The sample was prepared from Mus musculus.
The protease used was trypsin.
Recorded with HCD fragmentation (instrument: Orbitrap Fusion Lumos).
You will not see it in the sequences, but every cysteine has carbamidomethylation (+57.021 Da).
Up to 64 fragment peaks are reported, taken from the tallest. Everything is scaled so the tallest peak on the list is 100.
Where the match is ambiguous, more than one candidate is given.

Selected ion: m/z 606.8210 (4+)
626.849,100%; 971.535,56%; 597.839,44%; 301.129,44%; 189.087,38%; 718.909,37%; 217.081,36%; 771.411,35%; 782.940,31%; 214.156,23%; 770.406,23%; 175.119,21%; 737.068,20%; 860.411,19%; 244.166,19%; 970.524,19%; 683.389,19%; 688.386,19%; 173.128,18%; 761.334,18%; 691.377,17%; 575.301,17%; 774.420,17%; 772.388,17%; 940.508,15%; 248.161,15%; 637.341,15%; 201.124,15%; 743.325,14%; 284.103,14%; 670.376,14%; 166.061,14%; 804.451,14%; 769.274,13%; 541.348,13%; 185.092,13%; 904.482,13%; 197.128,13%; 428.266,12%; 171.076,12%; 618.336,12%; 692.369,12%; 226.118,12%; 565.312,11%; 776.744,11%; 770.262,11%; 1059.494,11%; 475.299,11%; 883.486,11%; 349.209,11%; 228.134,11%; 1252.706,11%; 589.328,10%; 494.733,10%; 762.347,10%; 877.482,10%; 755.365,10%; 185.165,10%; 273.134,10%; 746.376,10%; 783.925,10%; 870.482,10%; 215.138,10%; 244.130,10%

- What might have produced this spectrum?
  SEAEKDTVQALPVRPDLPETTK, 99%

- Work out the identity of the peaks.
  * 248.161 = y2
* 349.209 = y3
* 575.301 = y5
* 688.386 = y6
* 1252.706 = y11
* 626.849 = y11^2
* 683.389 = y12^2
* 718.909 = y13^2
* 782.940 = y14^2
* 940.508 = y17^2
* 217.081 = b2
* 273.134 = b5^2
* 761.334 = b7
* 860.411 = b8
* 494.733 = b9^2
* 1059.494 = b10
* 670.376 = y6-18
* 618.336 = y11-17^2
* 774.420 = y14-17^2
* 743.325 = b7-18
* 189.087 = a2
* 173.128 = TV-28 internal
* 197.128 = PV internal
* 201.124 = TV internal
* 228.134 = VQ internal
* 244.130 = KD internal
* 565.312 = PVRPD internal

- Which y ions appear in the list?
  y2, y3, y5, y6, y11, y12, y13, y14 and y17.

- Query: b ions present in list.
  b2, b5, b7, b8, b9 and b10.

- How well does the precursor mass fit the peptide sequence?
  Calculation gives m/z 606.8209, hence an error of +0.2 ppm.

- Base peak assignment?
  The peak at m/z 626.849 is y11^2: the last 11 residues (PVRPDLPETTK), charge 2+.